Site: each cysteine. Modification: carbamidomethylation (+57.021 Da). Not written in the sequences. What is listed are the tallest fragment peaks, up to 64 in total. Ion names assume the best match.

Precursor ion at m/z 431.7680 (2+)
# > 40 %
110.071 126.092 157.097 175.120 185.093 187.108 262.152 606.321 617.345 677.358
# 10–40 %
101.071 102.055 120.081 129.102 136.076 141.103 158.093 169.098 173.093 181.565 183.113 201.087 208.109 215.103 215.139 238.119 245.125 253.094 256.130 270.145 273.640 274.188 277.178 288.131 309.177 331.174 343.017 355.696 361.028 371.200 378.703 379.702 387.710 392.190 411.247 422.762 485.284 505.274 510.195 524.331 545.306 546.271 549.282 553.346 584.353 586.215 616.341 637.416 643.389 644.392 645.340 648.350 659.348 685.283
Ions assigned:
  101.071 a1
  110.071 immonium H
  158.093 y1-NH3
  175.120 y1
  208.109 b2-H2O
  274.188 y2
  411.247 y3
  422.762 prec-H2O²⁺
  524.331 y4
  637.416 y5
Candidate sequences:
1. QPLLHVR, very high
PTMs: none | Theoretical neutral mass: 861.5185 Da | Cleavages seen: 5 of 6 | Protein match: Nucleoporin NIC96 (NIC96, P34077)

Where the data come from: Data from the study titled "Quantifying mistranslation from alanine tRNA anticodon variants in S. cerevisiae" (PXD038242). Source species: Saccharomyces cerevisiae. The study measures how much alanine is wrongly incorporated into yeast proteins when cells express one of 57 alanine tRNAs with altered anticodons. Each strain carries a single-copy plasmid with one tRNA variant under doxycycline induction, and the proteome is analysed by LC-MS/MS to detect substitutions of the codon-specified amino acid by alanine. Conditions of this sample: material: cells; medium: medium lacking leucine and uracil. Proteins were subjected to digestion with trypsin. Fragment spectra were generated by HCD and measured on Orbitrap Eclipse.